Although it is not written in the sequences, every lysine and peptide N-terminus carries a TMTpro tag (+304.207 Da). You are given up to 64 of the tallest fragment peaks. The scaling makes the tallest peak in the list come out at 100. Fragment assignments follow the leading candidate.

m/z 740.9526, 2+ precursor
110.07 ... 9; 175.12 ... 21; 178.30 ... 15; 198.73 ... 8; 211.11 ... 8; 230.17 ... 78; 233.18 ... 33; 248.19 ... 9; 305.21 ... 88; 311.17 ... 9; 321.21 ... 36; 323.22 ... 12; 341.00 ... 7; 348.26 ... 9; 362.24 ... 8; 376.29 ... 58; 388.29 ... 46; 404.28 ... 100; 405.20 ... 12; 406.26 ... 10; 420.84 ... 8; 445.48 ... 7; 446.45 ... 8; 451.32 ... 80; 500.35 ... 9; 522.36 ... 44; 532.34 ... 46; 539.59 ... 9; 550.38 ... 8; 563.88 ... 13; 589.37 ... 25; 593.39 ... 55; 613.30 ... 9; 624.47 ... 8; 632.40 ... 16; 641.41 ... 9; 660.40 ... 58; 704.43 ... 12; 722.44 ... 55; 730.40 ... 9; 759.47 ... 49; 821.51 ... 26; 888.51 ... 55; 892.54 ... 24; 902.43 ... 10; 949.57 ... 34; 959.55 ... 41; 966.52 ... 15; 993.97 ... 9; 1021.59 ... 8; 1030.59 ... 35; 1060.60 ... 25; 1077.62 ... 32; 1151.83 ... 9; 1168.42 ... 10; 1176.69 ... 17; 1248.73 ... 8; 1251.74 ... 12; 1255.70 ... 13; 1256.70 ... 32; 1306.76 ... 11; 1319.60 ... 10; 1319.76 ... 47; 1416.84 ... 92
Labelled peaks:
* 451.32 = y1 +K
* 522.36 = y2 +A
* 593.39 = y3 +A
* 722.44 = y4 +E
* 821.51 = y5 +V
* 892.54 = y6 +A
* 949.57 = y7 +G
* 1077.62 = y8 +Q
* 404.28 = b1 +V
* 532.34 = b2 +Q
* 589.37 = b3 +G
* 660.40 = b4 +A
* 759.47 = b5 +V
* 888.51 = b6 +E
* 959.55 = b7 +A
* 1030.59 = b8 +A
* 704.43 = y4-H2O
* 1060.60 = y8-NH3
* 376.29 = a1
* 632.40 = a4
* 305.21 = whole tag
Interpretation: VQGAVEAAK - 0.99
Modifications: only the fixed ones; Formula: C53[13C]14H115N13[15N]4O19; Calculated monoisotopic mass: 1479.8906 Da; Bonds covered: 8 of 8

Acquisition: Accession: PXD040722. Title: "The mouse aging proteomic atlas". In terms of species, the sample is from Mus musculus. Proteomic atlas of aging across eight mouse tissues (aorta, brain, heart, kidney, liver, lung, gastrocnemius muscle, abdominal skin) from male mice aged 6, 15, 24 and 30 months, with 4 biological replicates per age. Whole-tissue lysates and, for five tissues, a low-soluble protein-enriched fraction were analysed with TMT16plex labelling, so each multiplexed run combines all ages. Recorded for this sample: strain: C57BL/6J; genotype: wild type; mixed in run: ages 6, 15, 24 and 30 months. Protease: trypsin. MS/MS acquired on Orbitrap Fusion Lumos.